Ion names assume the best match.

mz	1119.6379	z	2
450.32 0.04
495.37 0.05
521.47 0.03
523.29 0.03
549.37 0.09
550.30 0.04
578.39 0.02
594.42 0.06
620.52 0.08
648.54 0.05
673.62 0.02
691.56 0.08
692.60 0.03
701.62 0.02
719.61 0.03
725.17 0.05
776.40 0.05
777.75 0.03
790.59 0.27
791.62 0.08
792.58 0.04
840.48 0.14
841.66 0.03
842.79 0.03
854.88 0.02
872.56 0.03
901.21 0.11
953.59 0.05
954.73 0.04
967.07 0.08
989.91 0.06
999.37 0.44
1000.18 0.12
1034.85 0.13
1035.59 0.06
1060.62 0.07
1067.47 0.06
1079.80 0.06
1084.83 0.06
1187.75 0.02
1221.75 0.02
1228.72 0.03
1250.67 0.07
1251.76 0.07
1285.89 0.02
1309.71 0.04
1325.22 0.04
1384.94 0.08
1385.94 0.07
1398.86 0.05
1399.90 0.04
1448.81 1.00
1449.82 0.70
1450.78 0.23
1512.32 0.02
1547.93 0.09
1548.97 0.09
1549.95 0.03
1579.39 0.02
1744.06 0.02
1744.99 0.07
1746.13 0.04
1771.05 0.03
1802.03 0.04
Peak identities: 840.48 [y8] | 953.59 [y9 +L] | 1250.67 [y12 +PTV] | 1448.81 [y14 +PT] | 1547.93 [y15 +V] | 1744.06 [y17 +PV] | 872.56 [y17++] | 901.21 [y18++ +G] | 999.37 [y20++ +PV] | 1034.85 [y21++ +A] | 495.37 [b6] | 691.56 [b8 +PV] | 790.59 [b9 +V] | 1285.89 [b14] | 1398.86 [b15 +L] | 1771.05 [b19] | 450.32 [y4-H2O] | 578.39 [y6-H2O] | 1035.59 [y10-NH3] | 692.60 [b8 isotope] | 791.62 [b9 isotope] | 841.66 [y8 isotope] | 1251.76 [y12 isotope] | 1399.90 [b15 isotope] | 1449.82 [y14 isotope] | 1548.97 [y15 isotope]
Ranking:
#1 VAAPVGPVVPTPTVLPM(+15.99)GAPVPR, probability 90%
Modified residues: oxidation on M17
Calculated mass: 2237.2606 Da
Mass error: +0.3 ppm
Cleavages seen: 10 of 22
Species: Mus musculus
Observed mass: 2237.261 Da
Residues the ladder does not order: V1-A2, P4-V5, P7-V8, P10-T11, P12-V14, P16-A19, P20-R23

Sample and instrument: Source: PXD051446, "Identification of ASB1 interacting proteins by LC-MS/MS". Organism of origin: Mus musculus. Proteins interacting with ASB1 (ankyrin repeat and SOCS box-containing 1) in mouse testes were identified by immunoprecipitation with an anti-ASB1 antibody followed by LC-MS/MS and label-free quantification. Two independent IP repeats were analysed. Recorded for this sample: material: testis; treatment: anti-ASB1 immunoprecipitation; extract: immunoprecipitate, in-gel tryptic digest. Protease: trypsin. Instrument: LTQ Orbitrap Velos. Low-resolution MS/MS; allow 0.5 m/z on fragment masses.